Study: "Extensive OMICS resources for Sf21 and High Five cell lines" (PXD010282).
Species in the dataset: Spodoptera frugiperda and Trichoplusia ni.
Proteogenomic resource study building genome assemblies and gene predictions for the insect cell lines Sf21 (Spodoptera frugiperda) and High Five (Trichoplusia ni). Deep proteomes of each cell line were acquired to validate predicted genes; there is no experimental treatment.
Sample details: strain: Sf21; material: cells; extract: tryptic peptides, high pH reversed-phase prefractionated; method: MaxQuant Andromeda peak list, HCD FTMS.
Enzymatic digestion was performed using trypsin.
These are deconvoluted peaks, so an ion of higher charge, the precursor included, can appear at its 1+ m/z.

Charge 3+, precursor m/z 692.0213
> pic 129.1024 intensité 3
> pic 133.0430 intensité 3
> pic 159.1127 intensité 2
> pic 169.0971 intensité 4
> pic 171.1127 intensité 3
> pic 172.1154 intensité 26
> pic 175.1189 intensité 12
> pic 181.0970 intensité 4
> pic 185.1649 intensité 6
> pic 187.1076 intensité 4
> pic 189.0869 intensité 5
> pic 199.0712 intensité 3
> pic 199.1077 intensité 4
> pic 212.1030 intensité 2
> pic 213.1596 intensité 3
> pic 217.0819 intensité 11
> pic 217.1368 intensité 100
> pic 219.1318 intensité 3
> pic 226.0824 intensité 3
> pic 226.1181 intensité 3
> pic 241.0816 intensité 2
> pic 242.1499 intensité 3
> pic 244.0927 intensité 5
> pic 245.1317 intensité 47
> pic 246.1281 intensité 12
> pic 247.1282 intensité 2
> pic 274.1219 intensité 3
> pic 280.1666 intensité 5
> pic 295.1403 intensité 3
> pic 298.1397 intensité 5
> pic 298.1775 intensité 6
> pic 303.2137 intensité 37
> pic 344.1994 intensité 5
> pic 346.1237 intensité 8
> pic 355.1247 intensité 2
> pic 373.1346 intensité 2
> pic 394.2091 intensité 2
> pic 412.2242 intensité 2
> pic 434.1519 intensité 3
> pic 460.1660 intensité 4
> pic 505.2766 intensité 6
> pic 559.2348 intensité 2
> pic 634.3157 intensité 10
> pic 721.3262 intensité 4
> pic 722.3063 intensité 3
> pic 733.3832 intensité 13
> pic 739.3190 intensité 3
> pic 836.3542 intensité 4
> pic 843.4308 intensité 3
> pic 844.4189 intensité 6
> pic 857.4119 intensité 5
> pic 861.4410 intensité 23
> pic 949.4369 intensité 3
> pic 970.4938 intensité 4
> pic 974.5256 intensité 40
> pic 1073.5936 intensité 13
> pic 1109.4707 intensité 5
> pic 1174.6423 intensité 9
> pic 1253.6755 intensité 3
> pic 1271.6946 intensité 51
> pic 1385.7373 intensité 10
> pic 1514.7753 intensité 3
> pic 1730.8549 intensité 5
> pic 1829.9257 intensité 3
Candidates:
* MLVSEENPTVIQVESDKR (confidence 99%)
PTMs: none | Chemical formula: C87H148N24O32S | Theoretical neutral mass: 2073.0412 Da | Matched intensity: 83% | Cleavages seen: 14 of 17 | Precursor neutral mass: 2073.042 Da | Termini: one end was not made by the enzyme | Residues the ladder does not order: M1-L2, S4-E5, S15-D16
Labelled peaks:
> pic 129.1024 intensité 3 = ?
> pic 133.0430 intensité 3 = ?
> pic 159.1127 intensité 2 = internal-VS-CO
> pic 169.0971 intensité 4 = internal-VS-H2O
> pic 171.1127 intensité 3 = internal-PT-CO
> pic 172.1154 intensité 26 = ?
> pic 175.1189 intensité 12 = y1+
> pic 181.0970 intensité 4 = internal-PT-H2O
> pic 185.1649 intensité 6 = internal-LV-CO
> pic 187.1076 intensité 4 = internal-VS
> pic 189.0869 intensité 5 = internal-SE-CO
> pic 199.0712 intensité 3 = internal-SE-H2O
> pic 199.1077 intensité 4 = internal-PT
> pic 212.1030 intensité 2 = internal-NP
> pic 213.1596 intensité 3 = internal-LV
> pic 217.0819 intensité 11 = internal-SE
> pic 217.1368 intensité 100 = a2+
> pic 219.1318 intensité 3 = ?
> pic 226.0824 intensité 3 = internal-EN-H2O
> pic 226.1181 intensité 3 = ?
> pic 241.0816 intensité 2 = ?
> pic 242.1499 intensité 3 = internal-IQ
> pic 244.0927 intensité 5 = internal-EN
> pic 245.1317 intensité 47 = b2+
> pic 246.1281 intensité 12 = ?
> pic 247.1282 intensité 2 = ?
> pic 274.1219 intensité 3 = ?
> pic 280.1666 intensité 5 = internal-PTV-H2O
> pic 295.1403 intensité 3 = ?
> pic 298.1397 intensité 5 = ?
> pic 298.1775 intensité 6 = internal-PTV
> pic 303.2137 intensité 37 = y2+
> pic 344.1994 intensité 5 = b3+
> pic 346.1237 intensité 8 = internal-SEE
> pic 355.1247 intensité 2 = internal-EEN-H2O
> pic 373.1346 intensité 2 = internal-EEN
> pic 394.2091 intensité 2 = ?
> pic 412.2242 intensité 2 = ?
> pic 434.1519 intensité 3 = ?
> pic 460.1660 intensité 4 = internal-SEEN
> pic 505.2766 intensité 6 = y4+
> pic 559.2348 intensité 2 = ?
> pic 634.3157 intensité 10 = y5+
> pic 721.3262 intensité 4 = ?
> pic 722.3063 intensité 3 = ?
> pic 733.3832 intensité 13 = y6+
> pic 739.3190 intensité 3 = ?
> pic 836.3542 intensité 4 = ?
> pic 843.4308 intensité 3 = y7-H2O+
> pic 844.4189 intensité 6 = y7-NH3+
> pic 857.4119 intensité 5 = y15-NH3++
> pic 861.4410 intensité 23 = y7+
> pic 949.4369 intensité 3 = ?
> pic 970.4938 intensité 4 = ?
> pic 974.5256 intensité 40 = y8+
> pic 1073.5936 intensité 13 = y9+
> pic 1109.4707 intensité 5 = ?
> pic 1174.6423 intensité 9 = y10+
> pic 1253.6755 intensité 3 = y11-H2O+
> pic 1271.6946 intensité 51 = y11+
> pic 1385.7373 intensité 10 = y12+
> pic 1514.7753 intensité 3 = y13+
> pic 1730.8549 intensité 5 = y15+
> pic 1829.9257 intensité 3 = y16+